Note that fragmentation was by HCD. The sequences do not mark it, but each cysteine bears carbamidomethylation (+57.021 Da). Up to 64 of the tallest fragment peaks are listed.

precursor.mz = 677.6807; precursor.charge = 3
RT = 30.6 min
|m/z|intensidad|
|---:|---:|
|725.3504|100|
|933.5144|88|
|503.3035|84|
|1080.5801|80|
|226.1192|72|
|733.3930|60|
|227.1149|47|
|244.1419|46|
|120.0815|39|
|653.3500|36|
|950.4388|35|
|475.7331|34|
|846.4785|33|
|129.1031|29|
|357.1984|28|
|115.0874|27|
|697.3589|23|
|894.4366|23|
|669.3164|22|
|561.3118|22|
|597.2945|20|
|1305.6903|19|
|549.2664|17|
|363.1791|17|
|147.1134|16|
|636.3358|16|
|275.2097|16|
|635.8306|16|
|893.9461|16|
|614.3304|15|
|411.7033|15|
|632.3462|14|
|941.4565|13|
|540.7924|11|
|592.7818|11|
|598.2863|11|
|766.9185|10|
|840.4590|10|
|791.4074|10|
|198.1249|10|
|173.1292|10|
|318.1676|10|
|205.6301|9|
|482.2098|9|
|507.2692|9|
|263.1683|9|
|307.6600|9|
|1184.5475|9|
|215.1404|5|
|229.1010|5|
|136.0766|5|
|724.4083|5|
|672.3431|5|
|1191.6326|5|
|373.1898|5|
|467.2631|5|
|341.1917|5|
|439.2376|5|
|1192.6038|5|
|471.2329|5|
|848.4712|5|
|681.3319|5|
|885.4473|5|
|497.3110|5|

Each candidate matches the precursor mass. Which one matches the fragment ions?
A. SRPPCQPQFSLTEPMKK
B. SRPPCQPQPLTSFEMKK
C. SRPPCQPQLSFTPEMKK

Answer: A
Tally of matched b and y ions: 15 for A, 10 for B and 12 for C.

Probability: 0.99
Ion assignments: [(120.0815, "Imm-F"), (129.1031, "y1-H2O"), (147.1134, "y1"), (198.1249, "internal QP-CO"), (215.1404, "internal LT"), (226.1192, "internal QP"), (227.1149, "b2-NH3"), (229.1010, "internal PM"), (244.1419, "b2"), (275.2097, "y2"), (341.1917, "b3"), (357.1984, "internal PMK"), (373.1898, "internal PQF"), (467.2631, "y8++"), (503.3035, "y4"), (540.7924, "y9++"), (598.2863, "b5"), (614.3304, "y5-H2O"), (632.3462, "y5"), (653.3500, "y11++"), (733.3930, "y6"), (846.4785, "y7"), (885.4473, "y15-H2O++"), (933.5144, "y8"), (1080.5801, "y9"), (1305.6903, "y11")]